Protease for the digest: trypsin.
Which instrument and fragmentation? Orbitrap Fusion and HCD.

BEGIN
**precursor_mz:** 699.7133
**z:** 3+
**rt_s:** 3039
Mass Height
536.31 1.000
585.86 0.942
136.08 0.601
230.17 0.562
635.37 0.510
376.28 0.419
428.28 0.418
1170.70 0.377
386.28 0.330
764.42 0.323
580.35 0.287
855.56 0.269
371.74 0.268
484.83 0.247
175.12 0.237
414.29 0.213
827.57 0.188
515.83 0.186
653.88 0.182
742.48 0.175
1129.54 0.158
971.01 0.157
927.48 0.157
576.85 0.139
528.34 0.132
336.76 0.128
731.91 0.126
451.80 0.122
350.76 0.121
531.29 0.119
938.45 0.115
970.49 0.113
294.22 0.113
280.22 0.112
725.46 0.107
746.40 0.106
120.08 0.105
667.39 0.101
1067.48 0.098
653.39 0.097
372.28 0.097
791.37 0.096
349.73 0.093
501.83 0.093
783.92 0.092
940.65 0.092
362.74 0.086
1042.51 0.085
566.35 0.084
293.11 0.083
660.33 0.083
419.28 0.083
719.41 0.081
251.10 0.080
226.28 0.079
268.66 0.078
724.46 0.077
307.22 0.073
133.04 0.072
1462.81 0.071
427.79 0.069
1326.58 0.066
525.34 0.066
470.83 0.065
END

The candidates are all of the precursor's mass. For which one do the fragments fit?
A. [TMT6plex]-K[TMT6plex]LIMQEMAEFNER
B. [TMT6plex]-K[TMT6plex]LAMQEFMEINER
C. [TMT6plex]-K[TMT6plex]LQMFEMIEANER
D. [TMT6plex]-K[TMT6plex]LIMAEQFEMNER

Choice B ([TMT6plex]-K[TMT6plex]LAMQEFMEINER). The matched b and y ions number 3 for A, 16 for B, 3 for C and 3 for D.

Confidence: very high, 99%
Annotated peaks: 120.08 is F immonium | 175.12 is y1 | 230.17 is cleaved tag | 294.22 is b1²⁺ | 350.76 is b2²⁺ | 386.28 is b3²⁺ | 451.80 is b4²⁺ | 515.83 is b5²⁺ | 531.29 is y4 | 580.35 is b6²⁺ | 653.88 is b7²⁺ | 660.33 is y5 | 719.41 is b8²⁺ | 783.92 is b9²⁺ | 791.37 is y6 | 938.45 is y7 | 1067.48 is y8 | 1326.58 is y10